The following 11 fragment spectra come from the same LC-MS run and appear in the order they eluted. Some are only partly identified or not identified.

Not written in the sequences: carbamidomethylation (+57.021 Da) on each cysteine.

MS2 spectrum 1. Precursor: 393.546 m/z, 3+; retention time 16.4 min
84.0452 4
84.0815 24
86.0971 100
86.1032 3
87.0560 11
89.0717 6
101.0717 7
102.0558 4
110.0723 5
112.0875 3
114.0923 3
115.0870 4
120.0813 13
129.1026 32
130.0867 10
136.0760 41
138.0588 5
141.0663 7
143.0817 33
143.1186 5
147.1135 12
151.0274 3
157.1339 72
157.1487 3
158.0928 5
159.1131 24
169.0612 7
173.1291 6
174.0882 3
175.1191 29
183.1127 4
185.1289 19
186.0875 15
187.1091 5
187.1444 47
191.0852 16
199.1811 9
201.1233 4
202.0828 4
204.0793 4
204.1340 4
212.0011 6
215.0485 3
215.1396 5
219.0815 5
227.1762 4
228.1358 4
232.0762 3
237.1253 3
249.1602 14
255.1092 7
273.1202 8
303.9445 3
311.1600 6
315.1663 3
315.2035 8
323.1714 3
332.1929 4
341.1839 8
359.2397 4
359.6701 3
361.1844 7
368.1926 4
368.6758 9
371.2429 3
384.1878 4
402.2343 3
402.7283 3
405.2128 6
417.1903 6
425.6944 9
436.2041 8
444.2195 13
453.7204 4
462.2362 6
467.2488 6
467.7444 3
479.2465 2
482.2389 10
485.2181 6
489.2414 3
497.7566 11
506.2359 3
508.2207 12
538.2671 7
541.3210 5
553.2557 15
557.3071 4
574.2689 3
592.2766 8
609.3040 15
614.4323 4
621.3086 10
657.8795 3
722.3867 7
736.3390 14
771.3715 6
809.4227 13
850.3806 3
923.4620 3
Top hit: unknown
Precursor neutral mass: 1177.616 Da

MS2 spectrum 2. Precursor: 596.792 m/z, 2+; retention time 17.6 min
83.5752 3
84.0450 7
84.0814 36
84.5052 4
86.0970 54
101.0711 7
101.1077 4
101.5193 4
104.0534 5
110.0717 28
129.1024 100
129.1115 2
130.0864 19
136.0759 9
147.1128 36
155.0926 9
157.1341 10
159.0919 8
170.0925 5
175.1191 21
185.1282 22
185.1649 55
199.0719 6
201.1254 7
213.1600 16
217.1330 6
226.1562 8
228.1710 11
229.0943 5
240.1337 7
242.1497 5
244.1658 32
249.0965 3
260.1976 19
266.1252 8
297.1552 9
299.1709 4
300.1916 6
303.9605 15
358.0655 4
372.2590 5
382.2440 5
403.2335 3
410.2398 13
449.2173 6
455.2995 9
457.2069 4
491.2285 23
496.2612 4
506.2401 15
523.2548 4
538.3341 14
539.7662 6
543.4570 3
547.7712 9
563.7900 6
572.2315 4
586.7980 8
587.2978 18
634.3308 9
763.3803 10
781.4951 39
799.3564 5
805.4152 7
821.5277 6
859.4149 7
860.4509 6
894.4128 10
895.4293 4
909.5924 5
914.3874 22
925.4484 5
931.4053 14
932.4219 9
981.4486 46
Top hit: no reliable match
Precursor neutral mass: 1191.569 Da
Seems to contain ions of: VISMEKGGNMK/2 at m/z 597.30, with y1 147.1128, b2 213.1600, b3 300.1916, y4 449.2173, y5 506.2401, y6 634.3308, y7 763.3803, y8 894.4128, y9 981.4486

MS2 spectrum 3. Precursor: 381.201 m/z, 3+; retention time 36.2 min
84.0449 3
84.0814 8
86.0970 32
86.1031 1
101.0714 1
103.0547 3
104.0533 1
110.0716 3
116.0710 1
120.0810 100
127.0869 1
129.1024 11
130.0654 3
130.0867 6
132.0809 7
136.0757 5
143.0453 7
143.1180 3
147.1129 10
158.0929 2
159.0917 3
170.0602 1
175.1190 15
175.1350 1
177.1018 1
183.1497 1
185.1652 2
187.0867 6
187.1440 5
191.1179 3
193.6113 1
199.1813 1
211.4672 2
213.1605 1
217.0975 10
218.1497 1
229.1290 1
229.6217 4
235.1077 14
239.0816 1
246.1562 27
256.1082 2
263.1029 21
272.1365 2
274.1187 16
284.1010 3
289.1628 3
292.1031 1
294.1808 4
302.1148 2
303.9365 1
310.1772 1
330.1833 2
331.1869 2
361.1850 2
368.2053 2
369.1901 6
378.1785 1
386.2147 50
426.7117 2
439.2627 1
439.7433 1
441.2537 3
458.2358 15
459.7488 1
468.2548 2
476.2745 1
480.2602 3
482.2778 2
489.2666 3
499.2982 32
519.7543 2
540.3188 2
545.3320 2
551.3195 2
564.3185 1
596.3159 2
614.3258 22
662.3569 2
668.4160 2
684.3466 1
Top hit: unidentified
Precursor neutral mass: 1140.581 Da

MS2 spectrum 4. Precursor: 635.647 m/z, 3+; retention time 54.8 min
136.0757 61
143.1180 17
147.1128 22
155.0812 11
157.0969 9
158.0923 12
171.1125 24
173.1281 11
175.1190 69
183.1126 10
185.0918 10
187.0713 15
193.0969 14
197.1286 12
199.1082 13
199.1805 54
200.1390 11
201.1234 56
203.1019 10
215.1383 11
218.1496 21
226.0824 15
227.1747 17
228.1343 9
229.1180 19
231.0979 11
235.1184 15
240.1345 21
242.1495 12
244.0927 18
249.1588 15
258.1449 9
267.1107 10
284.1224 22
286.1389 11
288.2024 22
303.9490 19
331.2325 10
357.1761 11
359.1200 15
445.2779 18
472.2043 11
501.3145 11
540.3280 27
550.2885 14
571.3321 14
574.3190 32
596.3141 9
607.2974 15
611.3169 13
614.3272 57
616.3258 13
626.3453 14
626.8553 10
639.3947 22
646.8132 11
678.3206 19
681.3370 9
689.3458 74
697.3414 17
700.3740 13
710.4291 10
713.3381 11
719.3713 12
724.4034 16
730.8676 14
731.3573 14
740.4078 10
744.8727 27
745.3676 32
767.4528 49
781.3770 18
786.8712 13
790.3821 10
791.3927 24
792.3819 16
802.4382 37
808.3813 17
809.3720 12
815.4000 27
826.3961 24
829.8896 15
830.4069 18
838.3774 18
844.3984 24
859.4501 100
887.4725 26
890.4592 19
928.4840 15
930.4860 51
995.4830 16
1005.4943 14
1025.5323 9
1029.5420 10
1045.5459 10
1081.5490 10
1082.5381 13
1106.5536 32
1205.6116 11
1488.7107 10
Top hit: no reliable match
Precursor neutral mass: 1903.919 Da

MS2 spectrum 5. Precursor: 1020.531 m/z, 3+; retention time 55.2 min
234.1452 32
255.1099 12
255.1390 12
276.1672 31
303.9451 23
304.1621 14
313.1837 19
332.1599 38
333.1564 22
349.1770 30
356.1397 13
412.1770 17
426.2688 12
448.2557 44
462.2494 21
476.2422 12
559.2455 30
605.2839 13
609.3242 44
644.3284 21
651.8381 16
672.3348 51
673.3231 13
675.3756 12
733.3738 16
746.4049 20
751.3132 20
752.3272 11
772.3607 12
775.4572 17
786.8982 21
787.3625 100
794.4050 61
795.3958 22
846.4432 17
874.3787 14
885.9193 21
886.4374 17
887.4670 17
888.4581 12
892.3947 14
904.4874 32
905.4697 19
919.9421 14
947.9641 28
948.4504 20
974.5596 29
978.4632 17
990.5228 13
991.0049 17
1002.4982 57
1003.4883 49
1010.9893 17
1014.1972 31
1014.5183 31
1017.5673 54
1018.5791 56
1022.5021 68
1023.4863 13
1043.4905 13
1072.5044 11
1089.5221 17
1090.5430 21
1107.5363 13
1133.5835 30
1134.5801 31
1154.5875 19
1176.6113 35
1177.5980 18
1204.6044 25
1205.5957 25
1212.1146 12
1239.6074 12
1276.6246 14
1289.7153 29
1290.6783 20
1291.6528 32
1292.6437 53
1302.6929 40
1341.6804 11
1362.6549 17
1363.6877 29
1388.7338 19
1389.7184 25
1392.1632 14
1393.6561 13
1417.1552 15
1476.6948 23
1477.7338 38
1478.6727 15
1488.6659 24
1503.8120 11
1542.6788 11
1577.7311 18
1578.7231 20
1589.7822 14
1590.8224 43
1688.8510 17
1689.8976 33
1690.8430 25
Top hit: no reliable match
Precursor neutral mass: 3058.571 Da

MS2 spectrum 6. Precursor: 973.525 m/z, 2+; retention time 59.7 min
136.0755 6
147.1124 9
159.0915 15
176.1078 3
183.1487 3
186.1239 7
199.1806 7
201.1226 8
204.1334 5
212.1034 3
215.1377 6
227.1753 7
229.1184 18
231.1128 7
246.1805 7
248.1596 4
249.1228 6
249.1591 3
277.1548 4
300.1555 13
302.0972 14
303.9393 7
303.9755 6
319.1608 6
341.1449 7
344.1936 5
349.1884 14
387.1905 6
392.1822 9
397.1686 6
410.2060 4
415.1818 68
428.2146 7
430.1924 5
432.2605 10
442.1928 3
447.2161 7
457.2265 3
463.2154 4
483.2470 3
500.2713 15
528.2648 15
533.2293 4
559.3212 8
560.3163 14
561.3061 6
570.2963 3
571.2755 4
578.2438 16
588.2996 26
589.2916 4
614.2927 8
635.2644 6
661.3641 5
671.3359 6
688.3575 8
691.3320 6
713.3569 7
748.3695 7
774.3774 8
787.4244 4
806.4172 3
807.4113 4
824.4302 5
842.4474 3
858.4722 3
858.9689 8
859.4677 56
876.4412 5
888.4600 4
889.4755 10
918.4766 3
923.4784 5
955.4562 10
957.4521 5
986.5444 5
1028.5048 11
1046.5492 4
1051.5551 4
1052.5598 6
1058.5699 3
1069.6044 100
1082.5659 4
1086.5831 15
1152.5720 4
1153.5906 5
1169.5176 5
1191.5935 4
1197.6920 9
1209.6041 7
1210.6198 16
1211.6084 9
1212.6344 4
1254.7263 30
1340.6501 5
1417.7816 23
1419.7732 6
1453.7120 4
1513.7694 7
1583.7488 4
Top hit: no confident match
Precursor neutral mass: 1945.035 Da

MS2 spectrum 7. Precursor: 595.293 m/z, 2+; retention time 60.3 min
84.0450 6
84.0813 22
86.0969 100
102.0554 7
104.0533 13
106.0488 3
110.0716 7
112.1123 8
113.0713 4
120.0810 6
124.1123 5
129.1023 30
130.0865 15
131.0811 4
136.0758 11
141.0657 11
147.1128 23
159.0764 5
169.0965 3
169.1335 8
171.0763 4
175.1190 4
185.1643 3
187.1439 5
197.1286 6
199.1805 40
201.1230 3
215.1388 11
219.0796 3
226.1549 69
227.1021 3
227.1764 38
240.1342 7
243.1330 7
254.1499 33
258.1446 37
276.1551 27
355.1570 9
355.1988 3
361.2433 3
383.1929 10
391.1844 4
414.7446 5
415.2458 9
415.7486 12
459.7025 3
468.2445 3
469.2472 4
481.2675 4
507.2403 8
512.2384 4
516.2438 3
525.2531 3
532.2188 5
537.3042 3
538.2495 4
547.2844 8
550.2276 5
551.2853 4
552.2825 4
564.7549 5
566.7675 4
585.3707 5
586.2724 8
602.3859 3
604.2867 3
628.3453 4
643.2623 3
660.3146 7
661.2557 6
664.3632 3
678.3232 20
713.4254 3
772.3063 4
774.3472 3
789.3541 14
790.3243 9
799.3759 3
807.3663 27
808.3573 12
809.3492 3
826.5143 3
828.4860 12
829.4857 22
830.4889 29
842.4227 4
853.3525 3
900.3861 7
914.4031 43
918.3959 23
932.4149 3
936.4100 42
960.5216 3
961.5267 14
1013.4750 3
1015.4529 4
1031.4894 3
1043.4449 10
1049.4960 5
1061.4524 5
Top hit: no peptide assigned
Precursor neutral mass: 1188.571 Da

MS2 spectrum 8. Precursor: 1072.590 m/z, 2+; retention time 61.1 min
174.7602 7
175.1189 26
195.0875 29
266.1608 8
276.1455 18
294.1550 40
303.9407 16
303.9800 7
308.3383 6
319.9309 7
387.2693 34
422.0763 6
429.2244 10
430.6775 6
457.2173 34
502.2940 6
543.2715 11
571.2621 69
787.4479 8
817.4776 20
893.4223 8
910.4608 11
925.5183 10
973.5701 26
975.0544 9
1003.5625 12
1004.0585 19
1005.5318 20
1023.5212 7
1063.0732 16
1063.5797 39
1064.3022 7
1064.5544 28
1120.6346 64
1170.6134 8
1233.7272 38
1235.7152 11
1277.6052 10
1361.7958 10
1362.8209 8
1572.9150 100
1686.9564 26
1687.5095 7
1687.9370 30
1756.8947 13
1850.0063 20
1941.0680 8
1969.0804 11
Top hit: unassigned
Precursor neutral mass: 2143.165 Da
Seems to contain ions of: HGVYNPNKIFGVTTLDIVR/2 at m/z 1072.09, with y1 175.1189, b2 195.0875, b3 294.1550, y3 387.2693, b4 457.2173, b5 571.2621, y7 817.4776, y9 973.5701, y10 1120.6346, b10 1170.6134, y11 1233.7272, y14 1572.9150, y15 1686.9564, b16 1756.8947, y16 1850.0063

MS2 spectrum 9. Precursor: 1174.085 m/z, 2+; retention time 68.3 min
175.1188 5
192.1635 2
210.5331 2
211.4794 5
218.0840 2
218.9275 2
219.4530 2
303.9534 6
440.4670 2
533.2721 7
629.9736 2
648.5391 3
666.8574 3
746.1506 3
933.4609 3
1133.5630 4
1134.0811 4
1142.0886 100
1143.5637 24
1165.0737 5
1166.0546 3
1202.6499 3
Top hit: unassigned
Precursor neutral mass: 2346.155 Da

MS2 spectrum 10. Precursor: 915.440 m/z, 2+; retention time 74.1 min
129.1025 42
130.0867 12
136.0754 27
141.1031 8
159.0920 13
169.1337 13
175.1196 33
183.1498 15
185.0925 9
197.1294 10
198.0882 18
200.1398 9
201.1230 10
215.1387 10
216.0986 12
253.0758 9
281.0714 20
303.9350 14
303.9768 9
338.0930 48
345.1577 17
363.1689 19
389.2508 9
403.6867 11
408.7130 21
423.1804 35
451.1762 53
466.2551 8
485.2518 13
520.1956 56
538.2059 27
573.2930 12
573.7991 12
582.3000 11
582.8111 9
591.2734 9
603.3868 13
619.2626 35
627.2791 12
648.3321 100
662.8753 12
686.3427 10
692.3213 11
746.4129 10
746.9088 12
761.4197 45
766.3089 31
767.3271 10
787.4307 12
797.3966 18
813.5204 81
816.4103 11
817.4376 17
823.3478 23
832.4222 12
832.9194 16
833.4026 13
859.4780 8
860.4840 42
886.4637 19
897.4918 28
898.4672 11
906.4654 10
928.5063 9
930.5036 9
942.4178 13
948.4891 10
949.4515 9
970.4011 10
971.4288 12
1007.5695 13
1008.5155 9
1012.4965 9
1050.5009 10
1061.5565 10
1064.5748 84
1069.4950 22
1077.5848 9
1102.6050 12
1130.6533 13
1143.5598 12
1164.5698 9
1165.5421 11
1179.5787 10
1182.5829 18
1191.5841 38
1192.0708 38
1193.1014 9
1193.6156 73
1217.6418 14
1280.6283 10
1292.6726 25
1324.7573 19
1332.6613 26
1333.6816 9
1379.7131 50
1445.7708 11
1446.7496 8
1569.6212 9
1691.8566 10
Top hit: no confident match
Precursor neutral mass: 1828.865 Da
Seems to contain ions of: QSFPPVCTHNMLDDSSDPILTTIR/3 at m/z 915.44, with y1 175.1196, b2 216.0986, b3 363.1689, y3 389.2508, y5 603.3868, y7 813.5204, y10 1102.6050, y11 1217.6418, y12 1332.6613

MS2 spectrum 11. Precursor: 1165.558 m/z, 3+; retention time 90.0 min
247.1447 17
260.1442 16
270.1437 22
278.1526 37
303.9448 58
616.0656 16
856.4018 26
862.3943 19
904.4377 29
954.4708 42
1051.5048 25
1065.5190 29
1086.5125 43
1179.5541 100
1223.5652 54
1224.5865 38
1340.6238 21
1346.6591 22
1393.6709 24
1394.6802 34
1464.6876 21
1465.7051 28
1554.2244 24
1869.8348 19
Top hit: none found
Precursor neutral mass: 3493.652 Da
Seems to contain ions of: FRCPETLFQPSFIGMESAGIHETTYNSIMK/3 at m/z 1164.55, with y2 278.1526, b7 904.4377, b8 1051.5048, y9 1086.5125, b9 1179.5541, y10 1223.5652, y12 1393.6709

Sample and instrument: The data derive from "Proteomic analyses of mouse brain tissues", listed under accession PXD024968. Material from Mus musculus was analysed. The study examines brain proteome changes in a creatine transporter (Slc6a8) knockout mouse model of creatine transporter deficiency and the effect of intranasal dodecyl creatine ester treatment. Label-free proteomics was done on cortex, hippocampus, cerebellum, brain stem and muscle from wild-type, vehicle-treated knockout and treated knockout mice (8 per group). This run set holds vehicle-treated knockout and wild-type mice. Tissue proteins run briefly into an SDS-PAGE gel, single band excised, trypsin digested; label-free shotgun LC-MS/MS on a Q Exactive HF; Mascot search against mouse SwissProt. Enzymatic digestion was performed using trypsin. Precursors were fragmented using HCD; instrument: Q Exactive HF.